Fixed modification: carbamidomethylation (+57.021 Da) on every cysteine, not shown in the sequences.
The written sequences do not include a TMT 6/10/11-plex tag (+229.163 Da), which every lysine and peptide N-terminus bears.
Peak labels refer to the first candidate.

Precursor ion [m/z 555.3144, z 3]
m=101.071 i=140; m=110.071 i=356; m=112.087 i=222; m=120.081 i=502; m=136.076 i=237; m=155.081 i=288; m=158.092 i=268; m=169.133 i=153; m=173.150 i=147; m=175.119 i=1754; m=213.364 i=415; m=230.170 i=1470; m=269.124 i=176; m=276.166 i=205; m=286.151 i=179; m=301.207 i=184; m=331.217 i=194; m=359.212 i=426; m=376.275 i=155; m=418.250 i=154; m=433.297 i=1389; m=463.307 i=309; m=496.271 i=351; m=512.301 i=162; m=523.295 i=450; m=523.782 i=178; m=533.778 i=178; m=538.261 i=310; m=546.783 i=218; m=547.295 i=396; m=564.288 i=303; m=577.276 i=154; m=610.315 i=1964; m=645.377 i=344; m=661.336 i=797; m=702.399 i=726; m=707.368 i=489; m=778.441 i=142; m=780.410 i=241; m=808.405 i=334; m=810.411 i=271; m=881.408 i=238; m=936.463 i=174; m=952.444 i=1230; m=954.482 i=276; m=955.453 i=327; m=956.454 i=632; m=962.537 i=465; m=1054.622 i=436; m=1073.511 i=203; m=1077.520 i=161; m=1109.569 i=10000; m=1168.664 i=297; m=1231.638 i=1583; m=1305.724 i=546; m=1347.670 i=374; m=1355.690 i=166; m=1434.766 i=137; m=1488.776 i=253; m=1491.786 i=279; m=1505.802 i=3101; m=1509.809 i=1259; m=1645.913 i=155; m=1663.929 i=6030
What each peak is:
  376.275 y1 +K
  433.297 y2 +G
  645.377 y4 +PD
  702.399 y5 +G
  1054.622 y8 +PVR
  1168.664 y9 +N
  1305.724 y10 +H
  359.212 b1 +E
  496.271 b2 +H
  610.315 b3 +N
  707.368 b4 +P
  962.537 b6 +VR
  1231.638 b9 +GPD
  331.217 a1
  1663.929 precursor
  110.071 imm. H
  112.087 imm. R-NH3
  230.170 tag ion
Rank 1: EHNPVRGPDGK
Estimated confidence: firm, 99%
Modifications: only the fixed ones; Precursor mass error: +0.4 ppm; Observed mass: 1662.921 Da

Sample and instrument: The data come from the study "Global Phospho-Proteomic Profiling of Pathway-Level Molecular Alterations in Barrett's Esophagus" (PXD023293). The origin of the sample is Homo sapiens. Conditions of this sample: material: esophageal biopsy; multiplexed: Barrett's esophagus, paired adjacent normal and non-Barrett's control biopsies. Proteins were digested with trypsin. For these measurements the instrument was Q Exactive HF-X. Charge deconvolution was applied to those fragments whose charge was readable.